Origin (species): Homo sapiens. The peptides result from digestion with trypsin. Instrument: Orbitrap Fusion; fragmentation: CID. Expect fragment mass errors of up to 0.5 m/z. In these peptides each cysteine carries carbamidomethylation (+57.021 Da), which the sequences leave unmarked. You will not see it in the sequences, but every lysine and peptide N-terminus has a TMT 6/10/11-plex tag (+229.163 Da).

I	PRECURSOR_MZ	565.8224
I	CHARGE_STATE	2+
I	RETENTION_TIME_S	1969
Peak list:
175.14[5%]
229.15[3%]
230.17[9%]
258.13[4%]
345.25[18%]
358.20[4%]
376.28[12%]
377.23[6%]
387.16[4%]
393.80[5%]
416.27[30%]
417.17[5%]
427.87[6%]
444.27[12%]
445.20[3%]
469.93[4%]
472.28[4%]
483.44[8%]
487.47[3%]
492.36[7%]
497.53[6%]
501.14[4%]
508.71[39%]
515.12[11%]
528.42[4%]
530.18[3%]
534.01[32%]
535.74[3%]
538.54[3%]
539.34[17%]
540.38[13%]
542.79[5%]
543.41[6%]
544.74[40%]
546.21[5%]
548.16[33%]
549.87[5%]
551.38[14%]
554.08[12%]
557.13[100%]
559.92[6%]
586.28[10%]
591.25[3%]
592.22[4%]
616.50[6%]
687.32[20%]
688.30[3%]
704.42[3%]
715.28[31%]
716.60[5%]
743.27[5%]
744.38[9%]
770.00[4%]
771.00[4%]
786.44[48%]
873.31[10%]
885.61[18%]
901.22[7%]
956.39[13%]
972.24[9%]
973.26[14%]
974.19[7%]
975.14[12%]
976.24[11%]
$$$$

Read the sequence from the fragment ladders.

A precursor at m/z 565.8224 with charge 2+ means a neutral mass of 1129.630 Da.

From the C-terminus, the y series, with water plus one proton (19.018) as its origin:
y1 175.14: +156.12 = R
y? 687.32: +512.18 = an unread stretch
y? 786.44: +99.12 = V
Remaining mass between the last y ion and MH+: 344.20 = D with the terminal +229.16

b series, reading in from the N-terminus, initial value a proton (1.007):
b2 444.27: +443.26 = maybe D + V, or L/I + T, after taking off the terminal +229.16; order not shown
b3 515.12: +70.85 = A
b4 586.28: +71.16 = A
b5 715.28: +129.00 = E
b7 885.61: +170.33 = maybe A + V, or G + L/I; order not shown
b8 956.39: +70.78 = A
From the last b ion to the whole peptide (MH+ - H2O): 156.24 = R

Sequence with mass gaps: DVAAE[170.33 Da]AR.

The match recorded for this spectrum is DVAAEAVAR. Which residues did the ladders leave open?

170.33: AV, 170.106 by calculation
Calculated mass 1129.629 Da; observed 1129.630 Da.

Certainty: confident
Explained peaks: 175.14 -> y1 | 687.32 -> y7 | 786.44 -> y8 | 444.27 -> b2 | 515.12 -> b3 | 586.28 -> b4 | 715.28 -> b5 | 885.61 -> b7 | 956.39 -> b8 | 229.15 -> y2-NH3 | 345.25 -> y3 or b1 | 416.27 -> y4 or a2 | 557.13 -> precursor-H2O++ | 445.20 -> b2 iso1 | 688.30 -> y7 iso1